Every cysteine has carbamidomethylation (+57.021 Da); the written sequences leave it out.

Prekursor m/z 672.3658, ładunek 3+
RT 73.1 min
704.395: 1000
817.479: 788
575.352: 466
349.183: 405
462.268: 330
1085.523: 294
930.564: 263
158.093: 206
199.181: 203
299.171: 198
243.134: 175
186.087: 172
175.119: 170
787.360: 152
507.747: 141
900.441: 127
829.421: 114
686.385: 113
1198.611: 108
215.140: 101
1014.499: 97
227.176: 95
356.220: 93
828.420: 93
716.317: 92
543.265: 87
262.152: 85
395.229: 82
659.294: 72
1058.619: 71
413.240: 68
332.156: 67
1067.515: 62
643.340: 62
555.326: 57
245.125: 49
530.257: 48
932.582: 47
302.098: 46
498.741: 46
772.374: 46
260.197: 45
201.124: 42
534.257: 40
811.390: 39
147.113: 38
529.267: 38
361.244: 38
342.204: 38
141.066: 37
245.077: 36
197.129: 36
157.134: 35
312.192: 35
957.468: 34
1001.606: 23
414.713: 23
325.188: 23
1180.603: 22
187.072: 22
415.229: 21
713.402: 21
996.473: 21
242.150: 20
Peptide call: NAIKGAGTDEGALIEILSSR 0.99
Modifications: none; Molecular formula: C85H147N25O31; Calculated monoisotopic mass: 2014.0695 Da; Error: +3.0 ppm; Share of listed intensity explained: 83%; Source protein: Annexin (DPMN_055249, A0A9D4HQH4); Stretches of unproven order: N1-A2, K4-A6, G7-T8
Assignments:
ion	m/z
y6	704.395
y7	817.479
y5	575.352
y3	349.183
y4	462.268
b12	1085.523
y8	930.564
a2	158.093
internal LI-CO	199.181
b3	299.171
internal IE	243.134
b2	186.087
y1	175.119
b11++	507.747
y6-H2O	686.385
b13	1198.611
internal IE-CO	215.140
internal LI	227.176
internal LIE	356.220
b9	828.420
b12++	543.265
y2	262.152
y10	1058.619
y3-NH3	332.156
b12-H2O	1067.515
y12-NH3++	643.340
b6	555.326
y2-NH3	245.125
internal DEG	302.098
b11-H2O++	498.741
internal LS	201.124
b12-H2O++	534.257
b9-NH3	811.390
internal DE	245.077
b10	957.468
y9	1001.606
b9++	414.713
b13-H2O	1180.603
internal EG	187.072
b8	713.402
b11-H2O	996.473
internal GAL	242.150

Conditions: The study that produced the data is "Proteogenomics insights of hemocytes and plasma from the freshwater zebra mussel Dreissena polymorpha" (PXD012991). Source species: Dreissena polymorpha. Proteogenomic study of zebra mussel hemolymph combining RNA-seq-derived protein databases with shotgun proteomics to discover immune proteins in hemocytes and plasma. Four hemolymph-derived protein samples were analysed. Cleavage enzyme: trypsin. Instrument of acquisition: Q Exactive.